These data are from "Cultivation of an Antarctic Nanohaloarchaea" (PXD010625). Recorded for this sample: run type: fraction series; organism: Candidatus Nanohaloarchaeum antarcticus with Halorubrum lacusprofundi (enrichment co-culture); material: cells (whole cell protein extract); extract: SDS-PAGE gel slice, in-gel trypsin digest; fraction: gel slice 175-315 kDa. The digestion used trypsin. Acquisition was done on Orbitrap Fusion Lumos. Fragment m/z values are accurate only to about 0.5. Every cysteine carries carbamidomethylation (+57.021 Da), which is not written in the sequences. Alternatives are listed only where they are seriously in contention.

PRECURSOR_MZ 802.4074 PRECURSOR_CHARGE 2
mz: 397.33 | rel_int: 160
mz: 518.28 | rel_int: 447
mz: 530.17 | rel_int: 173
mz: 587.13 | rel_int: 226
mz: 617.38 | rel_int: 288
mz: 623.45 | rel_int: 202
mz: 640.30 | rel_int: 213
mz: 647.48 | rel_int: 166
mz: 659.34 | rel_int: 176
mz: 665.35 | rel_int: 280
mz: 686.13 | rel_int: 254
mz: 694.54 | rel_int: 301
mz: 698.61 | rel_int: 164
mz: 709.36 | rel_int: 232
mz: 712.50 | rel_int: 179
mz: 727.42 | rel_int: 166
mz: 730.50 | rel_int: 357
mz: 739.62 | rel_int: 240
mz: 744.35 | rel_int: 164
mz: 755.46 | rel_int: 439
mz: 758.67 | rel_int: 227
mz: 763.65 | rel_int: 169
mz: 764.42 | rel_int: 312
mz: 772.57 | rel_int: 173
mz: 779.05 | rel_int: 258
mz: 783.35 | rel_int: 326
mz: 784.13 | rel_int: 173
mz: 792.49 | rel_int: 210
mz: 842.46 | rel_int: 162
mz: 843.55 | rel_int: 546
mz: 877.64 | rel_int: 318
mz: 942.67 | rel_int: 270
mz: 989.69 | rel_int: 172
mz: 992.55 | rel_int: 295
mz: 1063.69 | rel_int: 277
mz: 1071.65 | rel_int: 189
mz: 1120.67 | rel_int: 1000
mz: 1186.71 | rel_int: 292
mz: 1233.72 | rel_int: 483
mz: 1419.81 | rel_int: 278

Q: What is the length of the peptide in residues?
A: Residue count: 16.

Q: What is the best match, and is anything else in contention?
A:
1) SPGELGADIVFGSAQR: almost certain, 99%

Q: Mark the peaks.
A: 1120.67 (y(11)); 1233.72 (y(12)); 518.28 (y(5)); 877.64 (y(8)); 764.42 (y(7)); 992.55 (y(9)); 617.38 (y(12)++); 665.35 (y(6)); 1419.81 (y(14)); 1063.69 (y(10)); 709.36 (b(8)-H2O); 647.48 (y(6)-H2O); 727.42 (b(8))

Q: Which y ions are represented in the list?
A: y5, y6, y7, y8, y9, y10, y11, y12 and y14.